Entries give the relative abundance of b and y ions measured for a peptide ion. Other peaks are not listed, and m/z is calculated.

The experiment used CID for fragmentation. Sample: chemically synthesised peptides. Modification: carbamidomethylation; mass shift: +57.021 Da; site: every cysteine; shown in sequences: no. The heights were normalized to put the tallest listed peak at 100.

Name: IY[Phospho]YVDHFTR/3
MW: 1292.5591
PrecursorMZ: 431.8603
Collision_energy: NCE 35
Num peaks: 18
175.12 9 y1
276.17 11 y2
280.65 20 y4^2
338.16 4 y5^2
357.12 22 b2
387.70 9 y6^2
423.24 59 y3
436.17 2 b6^2
469.23 50 y7^2
509.71 2 b7^2
520.18 4 b3
560.29 6 y4
590.74 100 y8^2
619.25 4 b4
675.32 6 y5
734.28 11 b5
774.39 1 y6
871.34 1 b6

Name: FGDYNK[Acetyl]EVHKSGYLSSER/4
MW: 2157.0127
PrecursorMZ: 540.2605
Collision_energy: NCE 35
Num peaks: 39
175.12 1 y1
205.10 5 b2
239.62 1 y4^2
304.16 1 y2
320.12 3 b3
384.17 2 b6^2
391.19 6 y3
421.55 3 y11^3
464.57 2 y12^3
468.89 2 b12^3
478.23 23 y4
483.19 2 b4
513.76 5 y9^2
521.27 6 y13^3
523.24 4 b13^3
559.28 7 y14^3
560.94 5 b14^3
582.29 8 y10^2
589.95 2 b15^3
591.31 5 y5
597.23 1 b5
613.64 25 y15^3
630.80 1 b10^2
631.83 5 y11^2
651.98 47 y16^3
661.97 2 b17^3
670.99 100 y17^3
674.32 2 b11^2
696.35 7 y12^2
702.83 3 b12^2
754.37 1 y6
767.34 2 b6
781.40 2 y13^2
784.36 4 b13^2
811.39 2 y7
838.42 2 y14^2
840.90 2 b14^2
896.38 2 b7
898.43 2 y8

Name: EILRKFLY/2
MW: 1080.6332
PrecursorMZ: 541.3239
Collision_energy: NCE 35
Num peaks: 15
182.08 10 y1
243.13 6 b2
295.17 21 y2
394.24 8 b6^2
420.26 17 y6^2
442.23 100 y3
450.79 44 b7^2
476.80 35 y7^2
512.32 10 b4
570.33 8 y4
640.41 27 b5
726.43 10 y5
787.48 29 b6
839.51 23 y6
900.57 12 b7

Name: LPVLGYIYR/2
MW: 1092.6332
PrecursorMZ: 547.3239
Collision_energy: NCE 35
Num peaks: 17
175.12 5 y1
211.14 12 b2
310.21 26 b3
338.18 9 y2
423.30 26 b4
442.26 10 y7^2
451.27 14 y3
480.32 12 b5
490.78 100 y8^2
614.33 21 y4
643.38 9 b6
671.35 91 y5
756.47 5 b7
784.44 53 y6
883.50 33 y7
919.53 7 b8
980.56 7 y8

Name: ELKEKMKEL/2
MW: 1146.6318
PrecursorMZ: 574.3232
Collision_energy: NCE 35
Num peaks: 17
243.13 21 b2
261.14 5 y2
371.23 3 b3
389.24 11 y3
444.25 6 b7^2
453.26 36 y7^2
500.27 100 b4
508.78 54 b8^2
509.80 59 y8^2
520.28 10 y4
628.37 5 b5
648.37 16 y5
759.41 9 b6
777.42 18 y6
887.50 15 b7
905.51 11 y7
1016.54 1 b8

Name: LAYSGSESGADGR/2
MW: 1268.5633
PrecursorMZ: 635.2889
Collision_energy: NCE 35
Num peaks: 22
185.13 2 b2
232.14 10 y2
347.17 8 y3
348.19 9 b3
418.20 6 y4
435.22 9 b4
475.23 20 y5
492.25 5 b5
543.23 100 y11^2
562.26 32 y6
579.28 10 b6
691.30 18 y7
708.32 10 b7
778.33 21 y8
795.35 5 b8
835.35 42 y9
852.37 2 b9
922.39 48 y10
923.41 24 b10
1038.44 9 b11
1085.45 18 y11
1156.49 2 y12

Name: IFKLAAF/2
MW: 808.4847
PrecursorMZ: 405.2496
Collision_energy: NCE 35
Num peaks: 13
166.09 26 y1
237.12 11 y2
261.16 30 b2
308.16 5 y3
322.71 6 b6^2
348.71 1 y6^2
389.25 1 b3
421.24 2 y4
502.34 2 b4
549.34 100 y5
573.38 9 b5
644.41 34 b6
696.41 43 y6

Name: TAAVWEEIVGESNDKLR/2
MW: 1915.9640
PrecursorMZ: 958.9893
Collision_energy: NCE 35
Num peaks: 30
288.20 1 y2
343.20 3 b4
416.30 12 y3
529.28 4 b5
531.32 3 y4
630.33 2 y11^2
645.37 7 y5
658.32 6 b6
694.85 2 y12^2
732.40 28 y6
787.36 21 b7
815.39 2 b15^2
837.43 12 y14^2
861.44 17 y7
872.95 18 y15^2
900.45 15 b8
908.47 3 y16^2
918.46 100 y8
999.51 12 b9
1017.53 49 y9
1056.54 3 b10
1130.62 21 y10
1185.58 3 b11
1259.66 21 y11
1388.70 19 y12
1501.68 2 b14
1574.78 15 y13
1673.85 1 y14
1742.86 4 b16
1744.89 3 y15

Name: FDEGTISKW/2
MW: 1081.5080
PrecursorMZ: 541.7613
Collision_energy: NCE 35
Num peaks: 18
205.10 22 y1
263.10 29 b2
333.19 9 y2
392.15 12 b3
410.71 3 y7^2
420.22 29 y3
439.72 6 b8^2
449.17 6 b4
468.23 2 y8^2
533.31 100 y4
550.21 4 b5
634.36 9 y5
663.30 16 b6
691.38 26 y6
750.33 7 b7
820.42 34 y7
878.43 45 b8
935.45 5 y8